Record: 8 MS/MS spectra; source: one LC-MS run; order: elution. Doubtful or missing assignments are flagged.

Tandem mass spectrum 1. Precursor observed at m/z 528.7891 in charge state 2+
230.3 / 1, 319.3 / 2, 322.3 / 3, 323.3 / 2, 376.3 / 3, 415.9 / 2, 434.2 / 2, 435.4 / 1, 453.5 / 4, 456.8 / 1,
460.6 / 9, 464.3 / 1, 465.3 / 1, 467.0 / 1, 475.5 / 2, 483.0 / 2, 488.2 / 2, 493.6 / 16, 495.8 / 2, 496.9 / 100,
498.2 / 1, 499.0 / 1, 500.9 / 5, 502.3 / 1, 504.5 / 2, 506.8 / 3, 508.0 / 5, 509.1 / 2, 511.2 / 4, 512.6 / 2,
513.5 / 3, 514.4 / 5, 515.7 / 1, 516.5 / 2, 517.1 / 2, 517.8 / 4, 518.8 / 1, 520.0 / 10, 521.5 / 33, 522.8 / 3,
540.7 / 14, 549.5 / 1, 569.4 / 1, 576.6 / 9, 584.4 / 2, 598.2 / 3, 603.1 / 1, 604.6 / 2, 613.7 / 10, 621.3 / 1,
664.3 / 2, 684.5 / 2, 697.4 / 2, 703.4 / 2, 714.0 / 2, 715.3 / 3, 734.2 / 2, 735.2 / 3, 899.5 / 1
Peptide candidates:
  (tmt)-VSTFAM(ox)R (good, 90%)
Peaks accounted for:
* 322.3 = y2
* 376.3 = y3-NH3
* 520.0 = precursor-H2O++
* 540.7 = y4

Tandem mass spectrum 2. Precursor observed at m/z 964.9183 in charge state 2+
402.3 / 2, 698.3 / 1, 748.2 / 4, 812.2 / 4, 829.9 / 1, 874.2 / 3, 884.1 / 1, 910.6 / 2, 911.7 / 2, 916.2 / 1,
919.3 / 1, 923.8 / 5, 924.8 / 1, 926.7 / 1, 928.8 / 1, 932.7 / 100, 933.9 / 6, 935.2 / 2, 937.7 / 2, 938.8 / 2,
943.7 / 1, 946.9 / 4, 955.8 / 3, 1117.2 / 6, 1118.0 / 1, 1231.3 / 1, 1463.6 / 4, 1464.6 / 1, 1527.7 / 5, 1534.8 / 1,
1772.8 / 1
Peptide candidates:
  (tmt)-TAPQASGC(cam)DLM(ox)C(cam)C(cam)GR (tentative, 60%)
  none of these (tentative, 40%)
Peaks accounted for:
* 402.3 = b2
* 698.3 = b5
* 812.2 = y6
* 955.8 = precursor-H2O++
* 1527.7 = y13

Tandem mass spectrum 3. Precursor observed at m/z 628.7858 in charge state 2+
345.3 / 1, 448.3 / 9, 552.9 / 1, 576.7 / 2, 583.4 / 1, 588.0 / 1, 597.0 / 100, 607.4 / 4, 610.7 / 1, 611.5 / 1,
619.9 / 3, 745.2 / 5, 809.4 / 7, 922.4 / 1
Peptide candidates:
  (tmt)-DM(ox)AMDLC(cam)R (tentative, 50%)
  (tmt)-DMAM(ox)DLC(cam)R (tentative, 40%)
These differ only in where the modification sits.
Peaks accounted for (first sequence):
* 448.3 = y3
* 619.9 = precursor-H2O++
* 809.4 = b5
* 922.4 = b6

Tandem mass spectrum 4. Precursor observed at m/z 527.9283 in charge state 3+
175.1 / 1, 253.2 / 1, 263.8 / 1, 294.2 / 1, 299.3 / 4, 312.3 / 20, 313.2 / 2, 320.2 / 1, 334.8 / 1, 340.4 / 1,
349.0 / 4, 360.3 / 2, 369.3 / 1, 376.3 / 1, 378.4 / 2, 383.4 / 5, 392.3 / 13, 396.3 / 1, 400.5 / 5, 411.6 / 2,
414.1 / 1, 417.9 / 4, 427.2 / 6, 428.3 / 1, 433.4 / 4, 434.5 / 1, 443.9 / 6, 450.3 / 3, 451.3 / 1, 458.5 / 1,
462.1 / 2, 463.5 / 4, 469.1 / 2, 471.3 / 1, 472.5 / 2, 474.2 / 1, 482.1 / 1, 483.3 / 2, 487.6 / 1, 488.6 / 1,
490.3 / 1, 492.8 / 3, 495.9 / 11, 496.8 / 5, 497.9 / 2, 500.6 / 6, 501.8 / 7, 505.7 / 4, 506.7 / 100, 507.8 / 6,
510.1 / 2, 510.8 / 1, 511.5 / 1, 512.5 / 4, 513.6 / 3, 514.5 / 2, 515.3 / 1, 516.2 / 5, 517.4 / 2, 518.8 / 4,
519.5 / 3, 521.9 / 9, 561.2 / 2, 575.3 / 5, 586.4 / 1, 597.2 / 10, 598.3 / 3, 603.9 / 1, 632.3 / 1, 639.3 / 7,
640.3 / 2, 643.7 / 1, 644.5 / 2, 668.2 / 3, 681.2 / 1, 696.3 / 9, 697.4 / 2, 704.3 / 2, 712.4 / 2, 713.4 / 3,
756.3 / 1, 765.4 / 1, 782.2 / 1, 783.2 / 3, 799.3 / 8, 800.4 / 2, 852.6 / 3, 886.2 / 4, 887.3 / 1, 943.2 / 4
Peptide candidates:
  (tmt)-GYM(ox)VSC(cam)LVDHR (firm, 99%)
Peaks accounted for:
* 312.3 = y2
* 392.3 = b5++
* 427.2 = y3
* 428.3 = y3 13C
* 443.9 = y7++
* 450.3 = b2
* 451.3 = b2 13C
* 521.9 = precursor-H2O+++
* 597.2 = b3
* 598.3 = b3 13C
* 639.3 = y5
* 640.3 = y5 13C
* 696.3 = b4
* 697.4 = b4 13C
* 783.2 = b5
* 799.3 = y6
* 800.4 = y6 13C

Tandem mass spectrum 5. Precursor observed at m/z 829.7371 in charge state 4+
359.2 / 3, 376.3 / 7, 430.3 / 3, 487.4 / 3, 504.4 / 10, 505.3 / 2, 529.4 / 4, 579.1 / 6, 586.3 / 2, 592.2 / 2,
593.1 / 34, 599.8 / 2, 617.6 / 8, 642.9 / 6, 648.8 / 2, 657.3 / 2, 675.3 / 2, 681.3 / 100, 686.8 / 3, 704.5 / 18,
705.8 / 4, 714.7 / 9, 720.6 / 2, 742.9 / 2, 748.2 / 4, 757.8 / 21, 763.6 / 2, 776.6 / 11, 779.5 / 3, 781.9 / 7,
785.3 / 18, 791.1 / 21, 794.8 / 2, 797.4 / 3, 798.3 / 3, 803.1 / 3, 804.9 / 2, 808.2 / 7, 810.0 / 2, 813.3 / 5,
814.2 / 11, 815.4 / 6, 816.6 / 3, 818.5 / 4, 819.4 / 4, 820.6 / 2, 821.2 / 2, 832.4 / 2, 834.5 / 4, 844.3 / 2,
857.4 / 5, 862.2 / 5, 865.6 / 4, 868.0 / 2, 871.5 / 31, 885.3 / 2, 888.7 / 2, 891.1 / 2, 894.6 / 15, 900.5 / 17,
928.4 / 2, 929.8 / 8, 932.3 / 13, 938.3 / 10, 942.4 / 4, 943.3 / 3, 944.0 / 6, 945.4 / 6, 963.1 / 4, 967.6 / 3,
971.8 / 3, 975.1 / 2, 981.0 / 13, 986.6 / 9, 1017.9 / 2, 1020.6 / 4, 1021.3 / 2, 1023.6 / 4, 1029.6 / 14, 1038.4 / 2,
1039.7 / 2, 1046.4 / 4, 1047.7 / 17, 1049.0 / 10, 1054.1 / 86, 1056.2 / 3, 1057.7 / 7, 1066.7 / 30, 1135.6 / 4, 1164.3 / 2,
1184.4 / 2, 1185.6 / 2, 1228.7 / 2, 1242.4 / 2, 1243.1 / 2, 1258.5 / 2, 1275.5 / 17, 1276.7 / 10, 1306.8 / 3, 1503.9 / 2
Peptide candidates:
  (tmt)-EAVGQLK(tmt)PTGK(tmt)EDTQTLQSLQK(tmt) (firm, 99%)
Peaks accounted for:
* 376.3 = y1
* 430.3 = b2
* 504.4 = y2
* 505.3 = y2 13C
* 529.4 = b3
* 593.1 = b7++
* 617.6 = y3
* 681.3 = b13+++
* 704.5 = y4
* 714.7 = b14+++ or b5
* 757.8 = b15+++
* 791.1 = b16+++
* 871.5 = b18+++
* 900.5 = b19+++
* 938.3 = b20+++
* 967.6 = y13++
* 986.6 = y21+++
* 1021.3 = b13++
* 1029.6 = y7-NH3
* 1066.7 = y15++
* 1275.5 = y9
* 1306.8 = b18++

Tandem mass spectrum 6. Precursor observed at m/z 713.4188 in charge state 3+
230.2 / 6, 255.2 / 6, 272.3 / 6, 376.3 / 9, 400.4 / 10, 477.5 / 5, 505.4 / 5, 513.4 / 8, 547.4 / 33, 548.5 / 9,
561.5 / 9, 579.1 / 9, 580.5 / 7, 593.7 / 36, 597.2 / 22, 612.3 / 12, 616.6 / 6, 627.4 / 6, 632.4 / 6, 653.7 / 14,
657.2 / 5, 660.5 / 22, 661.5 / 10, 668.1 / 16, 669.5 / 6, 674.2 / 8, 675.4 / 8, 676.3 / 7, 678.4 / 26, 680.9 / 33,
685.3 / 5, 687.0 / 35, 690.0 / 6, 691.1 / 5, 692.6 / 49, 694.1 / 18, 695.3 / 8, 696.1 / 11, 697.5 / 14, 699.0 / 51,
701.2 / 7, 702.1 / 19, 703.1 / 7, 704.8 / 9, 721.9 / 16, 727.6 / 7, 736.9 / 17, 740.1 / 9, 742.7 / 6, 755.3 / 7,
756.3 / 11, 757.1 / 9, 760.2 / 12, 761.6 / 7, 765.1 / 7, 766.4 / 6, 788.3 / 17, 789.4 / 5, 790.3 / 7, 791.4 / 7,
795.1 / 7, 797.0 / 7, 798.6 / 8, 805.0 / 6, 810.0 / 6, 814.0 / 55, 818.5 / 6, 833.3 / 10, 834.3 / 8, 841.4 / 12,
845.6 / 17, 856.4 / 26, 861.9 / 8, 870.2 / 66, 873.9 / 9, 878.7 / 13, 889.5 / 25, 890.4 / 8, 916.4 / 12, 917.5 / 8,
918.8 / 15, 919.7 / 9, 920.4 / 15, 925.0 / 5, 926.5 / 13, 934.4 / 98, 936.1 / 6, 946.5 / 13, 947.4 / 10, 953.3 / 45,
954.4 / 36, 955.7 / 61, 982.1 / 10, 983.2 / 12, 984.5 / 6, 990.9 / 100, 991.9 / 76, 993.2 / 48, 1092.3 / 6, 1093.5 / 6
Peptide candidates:
  (tmt)-GLFIQQLRPTQNLQPR (firm, 99%)
Peaks accounted for:
* 272.3 = y2
* 400.4 = b2 or y3
* 513.4 = y4
* 547.4 = b3
* 548.5 = b3 13C
* 593.7 = b8++
* 627.4 = y5
* 632.4 = a4
* 660.5 = b4
* 661.5 = b4 13C
* 692.6 = b10++
* 740.1 = y12++
* 756.3 = b11++
* 814.0 = b12++
* 856.4 = y7
* 870.2 = b13++ or y14++
* 916.4 = b6
* 926.5 = y15++
* 934.4 = b14++

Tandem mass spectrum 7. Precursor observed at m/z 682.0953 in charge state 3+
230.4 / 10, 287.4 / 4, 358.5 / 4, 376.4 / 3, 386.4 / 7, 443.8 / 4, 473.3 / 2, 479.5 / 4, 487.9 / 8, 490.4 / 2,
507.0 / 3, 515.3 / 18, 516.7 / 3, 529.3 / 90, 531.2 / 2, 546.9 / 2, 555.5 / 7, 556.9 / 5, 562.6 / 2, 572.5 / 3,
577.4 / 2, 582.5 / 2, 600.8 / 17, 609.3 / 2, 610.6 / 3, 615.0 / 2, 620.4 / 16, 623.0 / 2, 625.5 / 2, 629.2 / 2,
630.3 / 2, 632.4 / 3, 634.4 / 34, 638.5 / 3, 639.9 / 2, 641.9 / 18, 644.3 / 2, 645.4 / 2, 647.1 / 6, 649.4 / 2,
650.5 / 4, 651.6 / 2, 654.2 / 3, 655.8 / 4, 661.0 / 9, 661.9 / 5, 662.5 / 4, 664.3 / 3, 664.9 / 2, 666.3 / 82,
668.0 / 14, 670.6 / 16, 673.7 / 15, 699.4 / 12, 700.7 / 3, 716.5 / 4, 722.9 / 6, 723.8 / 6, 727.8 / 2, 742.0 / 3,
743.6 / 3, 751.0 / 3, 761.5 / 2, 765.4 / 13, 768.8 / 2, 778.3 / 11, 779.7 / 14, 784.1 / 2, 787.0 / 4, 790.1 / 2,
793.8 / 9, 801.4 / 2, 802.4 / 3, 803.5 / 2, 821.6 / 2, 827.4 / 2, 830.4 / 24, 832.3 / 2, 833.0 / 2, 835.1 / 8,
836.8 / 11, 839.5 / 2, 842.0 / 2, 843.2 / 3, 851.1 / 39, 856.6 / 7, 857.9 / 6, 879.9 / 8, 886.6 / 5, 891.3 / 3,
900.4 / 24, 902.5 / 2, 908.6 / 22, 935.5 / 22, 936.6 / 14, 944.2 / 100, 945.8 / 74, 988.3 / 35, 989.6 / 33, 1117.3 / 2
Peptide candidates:
  (tmt)-GVTIVK(tmt)PIVYGNVAR (firm, 99%)
Peaks accounted for:
* 230.4 = y4++
* 529.3 = b6++
* 577.4 = b7++
* 673.7 = y10++
* 699.4 = b5
* 722.9 = y11++
* 765.4 = b10++
* 778.3 = y7
* 779.7 = y12++
* 793.8 = b11++
* 830.4 = y13++
* 900.4 = b13++
* 935.5 = b14++
* 988.3 = y9

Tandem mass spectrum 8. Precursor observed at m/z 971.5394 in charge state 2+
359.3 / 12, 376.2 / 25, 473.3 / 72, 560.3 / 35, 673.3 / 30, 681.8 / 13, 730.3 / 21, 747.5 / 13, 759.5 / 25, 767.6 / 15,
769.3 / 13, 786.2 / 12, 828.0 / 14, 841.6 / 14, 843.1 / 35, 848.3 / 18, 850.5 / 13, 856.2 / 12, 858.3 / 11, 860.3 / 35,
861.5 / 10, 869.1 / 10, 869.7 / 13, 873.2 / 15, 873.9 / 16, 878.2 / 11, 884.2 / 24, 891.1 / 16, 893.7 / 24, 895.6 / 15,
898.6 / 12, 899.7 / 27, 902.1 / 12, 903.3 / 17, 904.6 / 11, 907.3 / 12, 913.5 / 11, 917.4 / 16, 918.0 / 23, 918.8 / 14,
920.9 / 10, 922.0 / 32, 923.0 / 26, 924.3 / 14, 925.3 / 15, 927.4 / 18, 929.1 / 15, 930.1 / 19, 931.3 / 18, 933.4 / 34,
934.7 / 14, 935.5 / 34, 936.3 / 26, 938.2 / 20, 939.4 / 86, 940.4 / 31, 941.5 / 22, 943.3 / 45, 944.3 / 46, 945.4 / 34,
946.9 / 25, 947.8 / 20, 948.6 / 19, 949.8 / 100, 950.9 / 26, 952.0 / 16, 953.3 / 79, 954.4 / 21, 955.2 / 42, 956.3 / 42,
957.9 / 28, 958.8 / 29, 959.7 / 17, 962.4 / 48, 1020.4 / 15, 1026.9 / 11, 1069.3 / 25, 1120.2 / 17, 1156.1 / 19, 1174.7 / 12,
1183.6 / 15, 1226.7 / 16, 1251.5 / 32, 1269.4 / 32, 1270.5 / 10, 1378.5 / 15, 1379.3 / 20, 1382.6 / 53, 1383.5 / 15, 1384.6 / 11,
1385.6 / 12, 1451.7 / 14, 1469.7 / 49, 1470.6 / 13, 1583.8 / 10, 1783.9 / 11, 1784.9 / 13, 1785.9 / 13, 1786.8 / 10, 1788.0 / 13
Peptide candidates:
  (tmt)-ESGQQYFSIISPK(tmt) (firm, 99%)
Peaks accounted for:
* 376.2 = y1
* 473.3 = y2
* 560.3 = y3
* 673.3 = y4
* 769.3 = y5-NH3
* 786.2 = y5
* 962.4 = precursor-H2O++
* 1020.4 = y7
* 1069.3 = b7
* 1183.6 = y8
* 1251.5 = b9-H2O
* 1269.4 = b9
* 1270.5 = b9 13C
* 1382.6 = b10
* 1383.5 = b10 13C
* 1451.7 = b11-H2O
* 1469.7 = b11
* 1470.6 = b11 13C
* 1583.8 = y12

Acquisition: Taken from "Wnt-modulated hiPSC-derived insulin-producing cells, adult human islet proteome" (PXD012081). In terms of species, the sample is from Homo sapiens. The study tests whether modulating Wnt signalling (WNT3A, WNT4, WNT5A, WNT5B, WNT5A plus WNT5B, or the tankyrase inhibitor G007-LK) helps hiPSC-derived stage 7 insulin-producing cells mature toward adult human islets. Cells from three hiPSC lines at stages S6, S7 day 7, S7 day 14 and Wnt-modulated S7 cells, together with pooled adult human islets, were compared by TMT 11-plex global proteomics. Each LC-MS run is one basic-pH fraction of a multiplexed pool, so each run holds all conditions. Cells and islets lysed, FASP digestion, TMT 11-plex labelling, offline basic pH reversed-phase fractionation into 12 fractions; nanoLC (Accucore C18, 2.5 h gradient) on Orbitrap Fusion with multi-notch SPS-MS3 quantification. Experimental condition: run type: fraction series; material: hiPSC-derived pancreatic endocrine cells and adult pancreatic islets (mixed in TMT pool); extract: basic pH reversed-phase peptide fraction. Digested with trypsin. The instrument in this experiment was Orbitrap Fusion; ions were fragmented by CID. Fragment tolerance: 0.5 m/z.